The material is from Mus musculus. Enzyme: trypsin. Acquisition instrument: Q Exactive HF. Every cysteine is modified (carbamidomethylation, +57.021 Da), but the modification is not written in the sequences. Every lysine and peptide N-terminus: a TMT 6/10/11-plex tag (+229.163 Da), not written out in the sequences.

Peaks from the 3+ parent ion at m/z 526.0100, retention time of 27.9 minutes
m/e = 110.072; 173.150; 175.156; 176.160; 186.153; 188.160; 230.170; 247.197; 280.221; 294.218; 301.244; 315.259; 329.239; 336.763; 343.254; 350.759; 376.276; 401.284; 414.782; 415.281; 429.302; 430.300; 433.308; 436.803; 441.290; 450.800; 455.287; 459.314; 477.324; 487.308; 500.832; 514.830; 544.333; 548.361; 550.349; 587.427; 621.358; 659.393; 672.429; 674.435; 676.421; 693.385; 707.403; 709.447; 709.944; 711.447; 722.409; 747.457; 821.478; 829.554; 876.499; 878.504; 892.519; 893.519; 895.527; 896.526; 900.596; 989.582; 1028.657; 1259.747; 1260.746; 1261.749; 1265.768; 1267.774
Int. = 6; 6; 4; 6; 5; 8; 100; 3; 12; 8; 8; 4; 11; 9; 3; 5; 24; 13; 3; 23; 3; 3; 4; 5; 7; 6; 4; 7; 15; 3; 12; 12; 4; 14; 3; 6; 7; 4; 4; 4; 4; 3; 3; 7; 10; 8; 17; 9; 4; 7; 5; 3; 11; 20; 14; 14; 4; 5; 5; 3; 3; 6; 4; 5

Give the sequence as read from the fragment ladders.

The precursor appears at m/z 526.0100 with charge 3+; its neutral mass is 1575.008 Da.

y ladder (C-terminus first), start = water + proton (19.018):
y1 376.276: +357.258 = K(+229.16)
y2 477.324: +101.048 = T
y3 548.361: +71.037 = A
y4 676.421: +128.060 = Q
y5 747.457: +71.036 = A
y6 876.499: +129.042 = E
y7 989.582: +113.083 = L/I
From the end of the y ladder to the whole peptide (MH+): 586.43 = K(+229.16) with the terminal +229.16

From a start of one proton (1.007), the b ions read from the N-terminal end:
b1 587.427: +586.420 = K(+229.16) with the terminal +229.16
b3 829.554: +242.127 = a gap that may be E + L/I (this step gives no order)
b4 900.596: +71.042 = A
b5 1028.657: +128.061 = Q
Remainder from the last b ion to MH+ minus water: 529.35 = an unread stretch

The matching peptide is KLEAQATK; 1574.996 Da is its calculated mass. The mass differences alone cannot distinguish L from I.

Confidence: 0.99
What each peak is: 230.170 intact tag; 376.276 y1; 415.281 b3 2+; 477.324 y2; 548.361 y3; 514.830 b5 2+; 747.457 y5; 294.218 b1 2+; 459.314 y2-H2O; 829.554 b3; 450.800 b4 2+; 587.427 b1; 876.499 y6; 1028.657 b5; 350.759 b2 2+; 989.582 y7; 676.421 y4; 900.596 b4; 659.393 y4-NH3; 550.349 b6 2+